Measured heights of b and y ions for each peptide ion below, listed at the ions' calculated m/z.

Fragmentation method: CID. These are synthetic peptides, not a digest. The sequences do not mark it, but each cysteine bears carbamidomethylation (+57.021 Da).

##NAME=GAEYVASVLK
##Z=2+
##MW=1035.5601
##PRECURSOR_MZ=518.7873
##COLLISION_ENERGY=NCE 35
mz	RelativeIntensity	ion
147.113	2.0	y1
258.108	31.0	b3
259.171	6.0	y5^2+
260.197	24.0	y2
308.705	3.0	y6^2+
359.265	17.0	y3
390.237	7.0	y7^2+
421.172	48.0	b4
446.297	100.0	y4
454.758	48.0	y8^2+
490.277	47.0	y9^2+
591.277	65.0	b6
616.403	67.0	y6
678.309	14.0	b7
777.378	12.0	b8
779.466	80.0	y7
890.462	34.0	b9
908.509	22.0	y8
979.546	4.0	y9
$$$$

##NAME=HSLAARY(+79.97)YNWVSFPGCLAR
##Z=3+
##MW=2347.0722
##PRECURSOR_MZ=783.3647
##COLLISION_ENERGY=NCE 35
mz	RelativeIntensity	ion
288.650	1.0	y5^2+
337.176	4.0	y6^2+
338.182	2.0	b3
359.240	1.0	y3
409.219	4.0	b4
410.710	5.0	y7^2+
440.197	2.0	b7^2+
454.226	2.0	y8^2+
480.257	1.0	b5
503.761	1.0	y9^2+
519.271	3.0	y4
521.729	4.0	b8^2+
576.292	8.0	y5
578.750	31.0	b9^2+
596.800	6.0	y10^2+
636.358	3.0	b6
653.822	8.0	y11^2+
671.790	49.0	b10^2+
673.345	90.0	y6
721.324	67.0	b11^2+
735.353	14.0	y12^2+
764.840	24.0	b12^2+
820.413	35.0	y7
838.375	18.0	b13^2+
879.387	2.0	b7
886.901	5.0	b14^2+
907.445	100.0	y8
915.412	5.0	b15^2+
934.919	4.0	y14^2+
970.437	11.0	y15^2+
995.427	3.0	b16^2+
1005.956	5.0	y16^2+
1006.514	36.0	y9
1042.451	6.0	b8
1051.969	3.0	b17^2+
1062.498	26.0	y17^2+
1087.488	7.0	b18^2+
1106.014	12.0	y18^2+
1156.494	6.0	b9
1192.593	5.0	y10
1306.636	2.0	y11
1342.573	2.0	b10
1441.641	1.0	b11
$$$$

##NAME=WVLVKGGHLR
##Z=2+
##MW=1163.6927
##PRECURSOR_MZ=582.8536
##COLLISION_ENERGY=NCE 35
mz	RelativeIntensity	ion
175.119	4.0	y1
270.156	2.0	y5^2+
286.155	41.0	b2
288.203	4.0	y2
313.705	2.0	b5^2+
334.204	15.0	y6^2+
370.726	2.0	b7^2+
383.738	7.0	y7^2+
399.239	43.0	b3
425.262	6.0	y3
440.280	86.0	y8^2+
482.283	11.0	y4
489.814	16.0	y9^2+
495.798	1.0	b9^2+
498.307	16.0	b4
539.305	100.0	y5
626.402	2.0	b5
667.400	88.0	y6
683.424	4.0	b6
740.445	2.0	b7
766.468	54.0	y7
877.504	4.0	b8
879.552	69.0	y8
978.621	2.0	y9
990.588	12.0	b9
$$$$

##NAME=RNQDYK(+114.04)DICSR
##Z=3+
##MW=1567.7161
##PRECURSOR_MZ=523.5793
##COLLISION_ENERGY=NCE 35
mz	RelativeIntensity	ion
175.119	3.0	y1
262.151	15.0	y2
268.136	2.0	y4^2+
271.151	4.0	b2
325.650	2.0	y5^2+
399.210	10.0	b3
422.182	57.0	y3
446.719	32.0	y6^2+
460.223	39.0	b6^2+
514.237	68.0	b4
517.736	23.0	b7^2+
535.266	41.0	y4
574.278	16.0	b8^2+
585.764	3.0	y8^2+
649.793	2.0	y9^2+
650.293	100.0	y5
654.294	7.0	b9^2+
677.300	49.0	b5
697.810	2.0	b10^2+
706.815	4.0	y10^2+
892.431	7.0	y6
919.438	2.0	b6
1034.465	1.0	b7
$$$$

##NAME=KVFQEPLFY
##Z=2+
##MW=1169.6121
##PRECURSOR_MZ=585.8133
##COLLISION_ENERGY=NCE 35
mz	RelativeIntensity	ion
182.081	20.0	y1
228.171	3.0	b2
329.150	34.0	y2
375.239	5.0	b3
421.742	2.0	b7^2+
495.276	47.0	b8^2+
503.298	11.0	b4
539.286	40.0	y4
632.340	41.0	b5
668.329	11.0	y5
796.388	5.0	y6
842.477	59.0	b7
943.456	5.0	y7
989.545	100.0	b8
$$$$

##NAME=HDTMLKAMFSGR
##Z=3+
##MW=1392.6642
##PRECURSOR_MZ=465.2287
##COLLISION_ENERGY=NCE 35
mz	RelativeIntensity	ion
175.119	12.0	y1
232.140	6.0	y2
233.624	7.0	y4^2+
243.094	2.0	b4^2+
253.093	21.0	b2
299.144	12.0	y5^2+
299.636	3.0	b5^2+
319.172	21.0	y3
334.663	11.0	y6^2+
354.141	4.0	b3
363.684	4.0	b6^2+
398.710	9.0	y7^2+
399.202	55.0	b7^2+
455.252	8.0	y8^2+
464.723	42.0	b8^2+
466.241	30.0	y4
485.181	56.0	b4
520.773	3.0	y9^2+
538.257	19.0	b9^2+
571.296	55.0	y10^2+
581.773	9.0	b10^2+
597.281	76.0	y5
598.265	95.0	b5
610.284	4.0	b11^2+
628.810	73.0	y11^2+
668.318	100.0	y6
726.360	26.0	b6
796.413	8.0	y7
797.397	15.0	b7
909.497	2.0	y8
928.438	6.0	b8
$$$$